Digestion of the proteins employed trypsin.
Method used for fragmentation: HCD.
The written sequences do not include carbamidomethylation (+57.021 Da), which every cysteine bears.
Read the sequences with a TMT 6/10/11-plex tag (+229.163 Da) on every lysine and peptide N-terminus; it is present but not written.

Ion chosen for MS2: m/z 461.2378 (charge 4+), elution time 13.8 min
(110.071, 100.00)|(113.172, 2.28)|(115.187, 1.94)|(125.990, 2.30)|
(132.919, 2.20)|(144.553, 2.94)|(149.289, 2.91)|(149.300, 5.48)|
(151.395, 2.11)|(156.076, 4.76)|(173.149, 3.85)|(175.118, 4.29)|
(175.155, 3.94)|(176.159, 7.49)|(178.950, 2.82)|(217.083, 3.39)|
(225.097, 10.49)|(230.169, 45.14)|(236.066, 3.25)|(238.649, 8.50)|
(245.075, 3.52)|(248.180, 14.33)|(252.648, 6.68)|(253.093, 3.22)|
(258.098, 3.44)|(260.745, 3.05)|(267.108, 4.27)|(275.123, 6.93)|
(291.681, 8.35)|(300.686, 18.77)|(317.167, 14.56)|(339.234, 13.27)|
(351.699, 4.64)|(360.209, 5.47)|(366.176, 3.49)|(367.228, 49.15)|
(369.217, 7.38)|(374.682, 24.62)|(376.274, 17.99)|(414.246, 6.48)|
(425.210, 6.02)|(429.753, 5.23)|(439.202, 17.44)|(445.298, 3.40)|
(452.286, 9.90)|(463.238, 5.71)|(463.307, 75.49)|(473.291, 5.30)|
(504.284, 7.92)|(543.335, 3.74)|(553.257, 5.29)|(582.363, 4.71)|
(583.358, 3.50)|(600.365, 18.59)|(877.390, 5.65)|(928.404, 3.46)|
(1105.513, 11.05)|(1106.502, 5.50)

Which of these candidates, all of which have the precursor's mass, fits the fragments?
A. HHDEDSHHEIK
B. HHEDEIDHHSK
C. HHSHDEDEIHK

The peptide is HHEDEIDHHSK (B).

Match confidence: secure
Matched peaks: 110.07: immonium H | 217.08: int. ED-CO | 225.10: int. HS | 230.17: tag ion | 245.08: int. ED | 252.65: b2 2+ | 253.09: int. DH | 267.11: int. HE | 275.12: int. HH | 291.68: y3-H2O 2+ | 300.69: y3 2+ | 317.17: b3 2+ | 339.23: a1 | 360.21: y4-H2O 2+ | 366.18: int. IDH | 367.23: b1 | 369.22: y4 2+ | 374.68: b4 2+ | 376.27: y1 | 439.20: b5 2+ | 445.30: y2-H2O | 463.31: y2 | 504.28: b2 | 553.26: b7 2+ | 600.37: y3 | 877.39: b5 | 1105.51: b7